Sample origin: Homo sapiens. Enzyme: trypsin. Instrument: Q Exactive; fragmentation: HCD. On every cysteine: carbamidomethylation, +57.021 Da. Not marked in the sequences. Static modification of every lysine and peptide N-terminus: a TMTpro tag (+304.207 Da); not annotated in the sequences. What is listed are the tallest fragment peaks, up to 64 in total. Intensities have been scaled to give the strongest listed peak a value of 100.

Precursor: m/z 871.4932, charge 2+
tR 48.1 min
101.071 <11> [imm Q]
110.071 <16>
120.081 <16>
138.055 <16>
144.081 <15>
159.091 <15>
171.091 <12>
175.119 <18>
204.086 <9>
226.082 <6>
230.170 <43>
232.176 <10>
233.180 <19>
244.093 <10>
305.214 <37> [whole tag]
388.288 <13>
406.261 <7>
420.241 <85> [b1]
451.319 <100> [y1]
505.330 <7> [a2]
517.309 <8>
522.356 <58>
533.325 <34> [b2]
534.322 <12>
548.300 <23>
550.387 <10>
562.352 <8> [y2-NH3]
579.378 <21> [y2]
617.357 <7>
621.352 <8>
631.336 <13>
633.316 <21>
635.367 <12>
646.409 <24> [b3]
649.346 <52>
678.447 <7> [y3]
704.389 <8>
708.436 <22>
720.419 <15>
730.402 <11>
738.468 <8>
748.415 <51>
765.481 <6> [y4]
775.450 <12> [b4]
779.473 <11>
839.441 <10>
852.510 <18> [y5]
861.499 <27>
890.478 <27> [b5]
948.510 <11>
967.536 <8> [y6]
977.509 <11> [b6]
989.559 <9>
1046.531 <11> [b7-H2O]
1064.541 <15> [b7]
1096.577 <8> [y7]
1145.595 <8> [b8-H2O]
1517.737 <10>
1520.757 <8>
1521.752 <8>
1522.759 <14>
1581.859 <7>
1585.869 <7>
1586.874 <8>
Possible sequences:
1. DLIEDSSVQK [very strong, 99%]
Modifications: only the fixed ones
Formula: C63[13C]14H130N14[15N]4O26
Backbone bonds with an ion: 9 of 9
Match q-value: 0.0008
Source protein: La-related protein 4 (LARP4, Q71RC2)
Species: Homo sapiens
Stretches of unproven order: none